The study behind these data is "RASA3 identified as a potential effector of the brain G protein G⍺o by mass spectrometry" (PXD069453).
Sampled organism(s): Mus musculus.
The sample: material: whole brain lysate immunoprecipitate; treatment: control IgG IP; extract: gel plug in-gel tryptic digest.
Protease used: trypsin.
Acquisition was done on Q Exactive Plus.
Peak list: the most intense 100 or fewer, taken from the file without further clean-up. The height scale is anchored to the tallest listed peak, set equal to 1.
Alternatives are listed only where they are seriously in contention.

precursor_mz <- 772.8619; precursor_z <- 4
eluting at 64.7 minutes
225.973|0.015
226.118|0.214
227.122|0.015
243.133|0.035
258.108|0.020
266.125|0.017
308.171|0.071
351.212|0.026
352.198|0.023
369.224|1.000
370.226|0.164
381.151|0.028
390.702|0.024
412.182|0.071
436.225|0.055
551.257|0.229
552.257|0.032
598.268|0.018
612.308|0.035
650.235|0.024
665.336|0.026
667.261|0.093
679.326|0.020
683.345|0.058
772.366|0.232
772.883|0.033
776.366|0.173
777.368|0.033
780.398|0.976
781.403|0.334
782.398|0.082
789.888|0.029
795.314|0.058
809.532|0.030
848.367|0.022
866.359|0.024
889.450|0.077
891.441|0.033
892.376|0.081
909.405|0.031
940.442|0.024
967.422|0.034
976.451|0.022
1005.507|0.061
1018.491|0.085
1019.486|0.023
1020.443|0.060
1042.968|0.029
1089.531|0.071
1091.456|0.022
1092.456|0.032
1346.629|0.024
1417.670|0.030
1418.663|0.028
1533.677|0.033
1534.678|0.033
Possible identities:
1. GIHQDPQLEAEAGAPHC(cam)GTNPQPAQDPPR	0.99
Modified residues: carbamidomethylation on C17
Monoisotopic mass: 3087.4217 Da
Bond coverage: 14 of 28
From protein: LIM and calponin homology domains-containing protein 1 (Limch1, Q3UH68)
Protein's organism: Mus musculus
Observed mass: 3087.418 Da
Residues whose order the peaks leave open: G1-H3, P6-Q7, E11-G13, P15-N20, P21-Q22, Q25-D26, P27-R29
Annotated peaks: 369.224 y3, 780.398 y7, 781.403 y7 13C, 551.257 b5, 226.118 internal PQ, 776.366 b7, 370.226 y3 13C, 667.261 internal PHC(cam)GTN, 1018.491 b9, 889.450 b8, 308.171 b3, 412.182 internal PAQD, 1089.531 b10, 1005.507 y9, 683.345 y6, 436.225 b4, 243.133 internal LE, 612.308 y5, 777.368 b7 13C, 552.257 b5 13C, 1417.670 b14, 1418.663 b14 13C, 381.151 internal HQD, 351.212 y3-H2O, 665.336 y6-H2O, 390.702 y7++, 1346.629 b13, 352.198 y3-NH3, 1019.486 b9 13C, 258.108 internal EAG, 266.125 internal HQ, 227.122 internal PQ 13C